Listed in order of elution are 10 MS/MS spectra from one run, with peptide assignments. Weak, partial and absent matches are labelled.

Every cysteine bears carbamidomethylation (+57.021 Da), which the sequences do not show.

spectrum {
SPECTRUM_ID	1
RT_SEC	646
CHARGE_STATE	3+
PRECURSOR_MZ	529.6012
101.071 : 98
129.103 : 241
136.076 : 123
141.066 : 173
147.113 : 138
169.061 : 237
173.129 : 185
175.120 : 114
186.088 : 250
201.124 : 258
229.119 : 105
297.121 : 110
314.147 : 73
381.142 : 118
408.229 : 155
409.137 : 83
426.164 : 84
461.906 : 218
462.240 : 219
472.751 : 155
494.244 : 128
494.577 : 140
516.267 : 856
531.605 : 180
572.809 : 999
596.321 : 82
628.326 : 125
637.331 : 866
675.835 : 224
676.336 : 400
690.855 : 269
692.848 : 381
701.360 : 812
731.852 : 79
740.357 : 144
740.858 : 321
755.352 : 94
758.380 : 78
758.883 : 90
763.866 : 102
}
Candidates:
1. ANQELSEQEQVRR (prob. 99%)
Bond coverage: 8 of 12 | Neutral mass: 1585.782 Da
Peaks accounted for:
175.120 y1 +R
408.229 y6++
472.751 y7++ +E
516.267 y8++ +S
572.809 y9++ +L
637.331 y10++ +E
701.360 y11++ +Q
758.380 y12++ +N
186.088 b2 +AN
314.147 b3 +Q
628.326 y10-H2O++
692.848 y11-NH3++
169.061 b2-NH3
297.121 b3-NH3
426.164 b4-NH3
173.129 internal LS-CO
201.124 internal LS
101.071 imm. Q
758.883 y12++ isotope

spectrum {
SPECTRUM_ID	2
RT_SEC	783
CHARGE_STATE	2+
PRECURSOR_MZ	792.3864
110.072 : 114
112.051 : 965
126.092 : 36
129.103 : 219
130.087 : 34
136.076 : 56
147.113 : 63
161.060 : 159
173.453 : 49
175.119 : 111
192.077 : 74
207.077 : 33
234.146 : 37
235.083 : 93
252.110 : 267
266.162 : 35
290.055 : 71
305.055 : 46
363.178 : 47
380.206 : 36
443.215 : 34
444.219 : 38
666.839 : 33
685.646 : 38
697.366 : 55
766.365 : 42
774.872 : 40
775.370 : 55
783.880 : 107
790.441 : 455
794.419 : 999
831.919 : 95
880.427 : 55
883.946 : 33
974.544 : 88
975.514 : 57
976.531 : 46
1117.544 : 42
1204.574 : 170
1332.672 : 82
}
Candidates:
1. NHKSEEEIAEIER (prob. 90%)
Bond coverage: 4 of 12 | Neutral mass: 1582.758 Da
Peaks accounted for:
175.119 y1 +R
1117.544 y9
1204.574 y10 +S
1332.672 y11 +K
666.839 y11++
252.110 b2 +NH
380.206 b3 +K
235.083 b2-NH3
363.178 b3-NH3
783.880 p-NH3++
443.215 internal EEIA
110.072 imm. H

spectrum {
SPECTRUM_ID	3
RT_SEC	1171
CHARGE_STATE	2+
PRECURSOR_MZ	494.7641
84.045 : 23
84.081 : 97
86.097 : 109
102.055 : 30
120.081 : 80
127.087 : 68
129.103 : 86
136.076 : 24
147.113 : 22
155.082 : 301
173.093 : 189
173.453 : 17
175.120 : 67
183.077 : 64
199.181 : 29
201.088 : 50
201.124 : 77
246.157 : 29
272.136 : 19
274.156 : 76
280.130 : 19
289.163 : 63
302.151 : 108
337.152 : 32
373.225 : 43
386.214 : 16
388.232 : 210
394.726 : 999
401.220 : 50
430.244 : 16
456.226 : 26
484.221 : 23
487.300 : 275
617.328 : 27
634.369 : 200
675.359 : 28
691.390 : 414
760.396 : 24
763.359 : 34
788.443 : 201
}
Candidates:
1. EAPGFVVNR (prob. 99%)
Bond coverage: 8 of 8 | Neutral mass: 987.514 Da
Peaks accounted for:
175.120 y1 +R
289.163 y2 +N
388.232 y3 +V
487.300 y4 +V
634.369 y5 +F
691.390 y6 +G
788.443 y7 +P
394.726 y7++
430.244 y8++ +A
201.088 b2 +EA
272.136 y2-NH3
386.214 y7-NH3++
183.077 b2-H2O
280.130 b3-H2O
337.152 b4-H2O
484.221 b5-H2O
102.055 a1
173.093 a2
127.087 internal PG-CO
155.082 internal PG
302.151 internal PGF
401.220 internal PGFV
84.045 imm. E-H2O
120.081 imm. F

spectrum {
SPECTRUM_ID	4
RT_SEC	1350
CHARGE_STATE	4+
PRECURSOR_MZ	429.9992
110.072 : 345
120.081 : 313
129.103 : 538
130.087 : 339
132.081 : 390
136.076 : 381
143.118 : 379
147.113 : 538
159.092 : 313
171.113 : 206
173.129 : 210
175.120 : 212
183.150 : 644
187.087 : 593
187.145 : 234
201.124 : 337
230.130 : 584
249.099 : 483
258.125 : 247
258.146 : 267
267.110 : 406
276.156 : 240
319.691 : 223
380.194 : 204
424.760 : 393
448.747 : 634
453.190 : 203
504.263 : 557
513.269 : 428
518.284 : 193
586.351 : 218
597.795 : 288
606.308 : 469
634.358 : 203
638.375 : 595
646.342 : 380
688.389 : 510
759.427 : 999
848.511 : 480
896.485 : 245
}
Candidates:
1. STGAVVSGPIPLPTHKR (prob. 60%)
Neutral mass: 1715.968 Da
Peaks accounted for:
175.120 y1 +R
638.375 y5
319.691 y5++
848.511 y7 +PL
424.760 y7++
110.072 imm. H

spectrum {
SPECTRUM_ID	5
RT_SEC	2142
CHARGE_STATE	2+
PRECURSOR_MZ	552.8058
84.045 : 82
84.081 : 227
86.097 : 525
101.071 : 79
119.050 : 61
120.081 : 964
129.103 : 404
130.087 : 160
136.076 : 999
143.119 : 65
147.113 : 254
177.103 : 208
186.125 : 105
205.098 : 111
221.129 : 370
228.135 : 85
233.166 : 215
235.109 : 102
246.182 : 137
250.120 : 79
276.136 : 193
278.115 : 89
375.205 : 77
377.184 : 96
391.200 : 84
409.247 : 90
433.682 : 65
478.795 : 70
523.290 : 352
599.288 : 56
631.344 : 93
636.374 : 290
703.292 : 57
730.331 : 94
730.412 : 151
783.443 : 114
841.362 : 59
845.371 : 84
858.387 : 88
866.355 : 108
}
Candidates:
1. GFAVVADQIGK (prob. 99%)
Bond coverage: 5 of 10 | Neutral mass: 1103.597 Da
Peaks accounted for:
147.113 y1 +K
631.344 y6
730.412 y7 +V
205.098 b2 +GF
276.136 b3 +A
375.205 b4 +V
129.103 y1-H2O
130.087 y1-NH3
186.125 y2-H2O
177.103 a2
84.045 imm. Q-NH3
84.081 imm. K-NH3
86.097 imm. L/I
101.071 imm. Q
120.081 imm. F
Likely co-fragmented peptide: TFQMASYMK, 2+, precursor 553.75. Ions: b3 377.184, y5 599.288, y6 730.331, y7 858.387

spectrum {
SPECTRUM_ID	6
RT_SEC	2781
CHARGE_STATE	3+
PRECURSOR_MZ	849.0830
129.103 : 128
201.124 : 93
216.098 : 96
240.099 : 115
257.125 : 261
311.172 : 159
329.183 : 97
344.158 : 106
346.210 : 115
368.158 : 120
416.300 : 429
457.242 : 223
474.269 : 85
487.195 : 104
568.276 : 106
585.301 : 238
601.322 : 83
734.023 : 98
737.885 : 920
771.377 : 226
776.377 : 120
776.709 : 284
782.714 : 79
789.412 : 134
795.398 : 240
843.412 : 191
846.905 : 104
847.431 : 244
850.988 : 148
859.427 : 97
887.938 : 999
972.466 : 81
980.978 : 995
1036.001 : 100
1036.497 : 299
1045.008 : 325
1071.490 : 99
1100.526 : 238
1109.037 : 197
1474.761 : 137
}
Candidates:
1. LSQQQWGQDPEMTKVEEDLRK (prob. 99%)
Bond coverage: 10 of 20 | Neutral mass: 2544.227 Da
Peaks accounted for:
416.300 y3 +LRK
789.412 y6 +EED
1474.761 y12
737.885 y12++
795.398 y13++ +D
859.427 y14++ +Q
887.938 y15++ +G
980.978 y16++ +W
1045.008 y17++ +Q
1109.037 y18++ +Q
201.124 b2 +LS
329.183 b3 +Q
457.242 b4 +Q
585.301 b5 +Q
771.377 b6 +W
1071.490 b9 +GQD
129.103 y1-H2O
972.466 y16-NH3++
1036.001 y17-H2O++
1036.497 y17-NH3++
1100.526 y18-NH3++
311.172 b3-H2O
568.276 b5-NH3
843.412 p-NH3+++
216.098 internal SQ
257.125 internal QQ
344.158 internal SQQ
487.195 internal WGQD

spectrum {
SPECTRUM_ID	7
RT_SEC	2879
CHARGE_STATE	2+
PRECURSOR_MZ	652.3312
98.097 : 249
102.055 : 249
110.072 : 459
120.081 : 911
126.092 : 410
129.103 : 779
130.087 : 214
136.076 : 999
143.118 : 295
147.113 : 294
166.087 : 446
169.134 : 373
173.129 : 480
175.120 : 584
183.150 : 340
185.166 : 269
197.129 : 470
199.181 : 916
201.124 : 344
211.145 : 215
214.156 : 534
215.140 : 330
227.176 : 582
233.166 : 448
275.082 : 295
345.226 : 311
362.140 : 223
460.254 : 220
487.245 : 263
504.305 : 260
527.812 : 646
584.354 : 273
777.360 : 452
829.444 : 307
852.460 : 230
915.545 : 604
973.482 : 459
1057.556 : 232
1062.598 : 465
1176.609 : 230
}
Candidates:
1. VM(ox)DILDLESPR (prob. 90%)
Bond coverage: 4 of 10 | Neutral mass: 1302.648 Da
Peaks accounted for:
175.120 y1 +R
829.444 y7
1057.556 y9 +DI
362.140 b3 +VM(ox)D
102.055 imm. E

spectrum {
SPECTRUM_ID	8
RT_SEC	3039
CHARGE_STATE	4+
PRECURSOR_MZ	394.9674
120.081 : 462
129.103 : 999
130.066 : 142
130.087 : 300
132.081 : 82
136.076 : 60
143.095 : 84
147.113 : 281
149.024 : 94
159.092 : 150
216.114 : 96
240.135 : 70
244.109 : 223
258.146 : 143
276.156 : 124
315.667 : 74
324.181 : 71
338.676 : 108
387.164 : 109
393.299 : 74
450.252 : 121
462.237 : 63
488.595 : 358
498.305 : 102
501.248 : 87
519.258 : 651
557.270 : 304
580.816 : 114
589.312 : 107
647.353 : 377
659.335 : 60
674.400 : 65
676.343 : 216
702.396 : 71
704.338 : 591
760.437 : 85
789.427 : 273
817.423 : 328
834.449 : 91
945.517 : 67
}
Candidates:
1. IDDRLGFLKGWEK (prob. 99%)
Bond coverage: 8 of 12 | Neutral mass: 1575.840 Da
Peaks accounted for:
147.113 y1 +K
276.156 y2 +E
462.237 y3 +W
519.258 y4 +G
647.353 y5 +K
324.181 y5++
760.437 y6 +L
450.252 y11+++
488.595 y12+++ +D
817.423 b7
129.103 y1-H2O
130.087 y1-NH3
258.146 y2-H2O
501.248 y4-H2O
315.667 y5-NH3++
789.427 a7
216.114 internal GW-CO
244.109 internal GW
387.164 internal DDR
120.081 imm. F
159.092 imm. W

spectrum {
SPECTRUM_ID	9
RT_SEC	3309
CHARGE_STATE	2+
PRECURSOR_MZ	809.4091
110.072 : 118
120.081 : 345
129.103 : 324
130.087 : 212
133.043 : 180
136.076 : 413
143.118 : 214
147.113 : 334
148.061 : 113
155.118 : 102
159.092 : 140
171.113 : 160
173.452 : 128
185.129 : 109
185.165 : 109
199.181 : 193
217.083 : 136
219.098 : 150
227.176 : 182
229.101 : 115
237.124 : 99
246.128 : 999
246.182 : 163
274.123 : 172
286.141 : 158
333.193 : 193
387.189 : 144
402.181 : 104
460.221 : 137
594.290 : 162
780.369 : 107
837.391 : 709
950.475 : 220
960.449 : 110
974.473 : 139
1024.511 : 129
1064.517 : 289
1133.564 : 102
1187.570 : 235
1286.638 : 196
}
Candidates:
1. IDEARPYDVAGVLAE (prob. 90%)
Bond coverage: 5 of 14 | Neutral mass: 1616.804 Da
Peaks accounted for:
148.061 y1 +E
219.098 y2 +A
960.449 b8
1187.570 b11 +VAG
594.290 b11++
1286.638 b12 +V
136.076 imm. Y

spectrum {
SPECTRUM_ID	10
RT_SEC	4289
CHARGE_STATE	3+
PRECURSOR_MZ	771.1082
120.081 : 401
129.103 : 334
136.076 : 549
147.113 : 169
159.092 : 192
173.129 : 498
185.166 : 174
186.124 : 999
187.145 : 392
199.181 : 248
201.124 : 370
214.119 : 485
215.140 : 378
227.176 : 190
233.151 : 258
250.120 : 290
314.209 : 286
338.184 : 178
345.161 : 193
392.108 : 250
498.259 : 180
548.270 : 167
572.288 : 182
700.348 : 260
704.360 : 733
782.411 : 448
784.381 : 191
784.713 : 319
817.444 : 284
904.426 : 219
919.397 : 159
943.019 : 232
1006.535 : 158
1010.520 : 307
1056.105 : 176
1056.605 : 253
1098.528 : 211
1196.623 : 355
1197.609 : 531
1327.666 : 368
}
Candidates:
1. SILLTAEELKSPVILGVSEGAGK (prob. 90%)
Bond coverage: 7 of 22 | Neutral mass: 2310.303 Da
Peaks accounted for:
147.113 y1 +K
548.270 y6
704.360 y8 +GV
817.444 y9 +L
943.019 y19++
1056.105 y21++ +LL
201.124 b2 +SI
314.209 b3 +L
129.103 y1-H2O
186.124 y2-H2O
173.129 a2
1056.605 y21++ isotope
Likely co-fragmented peptide: NVMSVDIPVFEYK, 2+, precursor 770.89. Ions: b2 214.119, b3 345.161, y6 782.411, y8 1010.520, y10 1196.623, y11 1327.666

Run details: Sample details: organism: mouse cecal microbiota; treatment: 100% U-13C glucose labelling; medium: deoxygenated M9 medium with 0.3 g/L sodium thioglycolate; setting: anaerobic incubation. Digestion: trypsin. These are HCD spectra acquired on Orbitrap Fusion Lumos.